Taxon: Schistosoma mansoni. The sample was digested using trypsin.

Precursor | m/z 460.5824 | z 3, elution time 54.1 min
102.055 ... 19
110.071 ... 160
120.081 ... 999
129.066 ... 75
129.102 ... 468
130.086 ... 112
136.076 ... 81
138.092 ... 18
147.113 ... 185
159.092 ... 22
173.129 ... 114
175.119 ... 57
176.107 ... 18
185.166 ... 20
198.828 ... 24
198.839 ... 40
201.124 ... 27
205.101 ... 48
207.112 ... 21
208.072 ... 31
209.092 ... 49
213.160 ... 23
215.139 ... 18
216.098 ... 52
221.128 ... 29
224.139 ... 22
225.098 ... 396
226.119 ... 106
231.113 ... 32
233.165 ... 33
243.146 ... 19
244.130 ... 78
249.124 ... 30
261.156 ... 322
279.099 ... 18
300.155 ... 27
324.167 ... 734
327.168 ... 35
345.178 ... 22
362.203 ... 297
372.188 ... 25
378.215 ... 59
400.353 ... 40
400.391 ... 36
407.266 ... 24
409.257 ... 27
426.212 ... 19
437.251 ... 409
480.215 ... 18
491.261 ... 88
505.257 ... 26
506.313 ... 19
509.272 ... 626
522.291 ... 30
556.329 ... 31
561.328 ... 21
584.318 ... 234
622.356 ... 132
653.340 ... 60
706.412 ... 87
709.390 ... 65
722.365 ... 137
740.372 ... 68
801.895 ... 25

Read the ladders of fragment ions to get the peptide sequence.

The precursor's neutral mass is 1378.725 Da, given m/z 460.5824 and charge 3+.

y series, C-terminal residue first, counted from water plus a proton (19.018):
y1 147.113: +128.095 = K
y2 261.156: +114.043 = N
y3 362.203: +101.047 = T
y4 509.272: +147.069 = F
y5 622.356: +113.084 = L/I
y6 709.390: +87.034 = S
Mass difference, last y ion to MH+: 670.34 = an unassigned stretch

b ladder from the N-terminus, baseline proton = 1.007:
b2 225.098: +224.091 = a gap consistent with H + S
b3 324.167: +99.069 = V
b4 437.251: +113.084 = L/I
b5 584.318: +147.067 = F

The complement of y 709.390 lies 87.03 from b 584.318: S

Sequence with mass gaps: [224.091 Da]VLFSSLFTNK. I and L are not distinguished.

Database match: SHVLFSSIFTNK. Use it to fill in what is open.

SH accounts for the 224.091 gap (calc. 224.091).
Peptide mass: 1378.725 Da (calculated).

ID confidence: very high, 99%
Assigned peaks:
y1	147.113
y2	261.156
y3	362.203
y4	509.272
y5	622.356
y6	709.390
b2	225.098
b3	324.167
b4	437.251
b5	584.318
y1-H2O	129.102
y1-NH3	130.086
y2-H2O	243.146
y2-NH3	244.130
y3-NH3	345.178
y4-H2O	491.261
b6-H2O	653.340
b7-H2O	740.372
a4	409.257
internal SI-CO	173.129
internal VL-CO	185.166
internal SI	201.124
internal VL	213.160
internal TN	216.098
internal FT-CO	221.128
internal FT-H2O	231.113
internal FT	249.124
imm H	110.071
imm F	120.081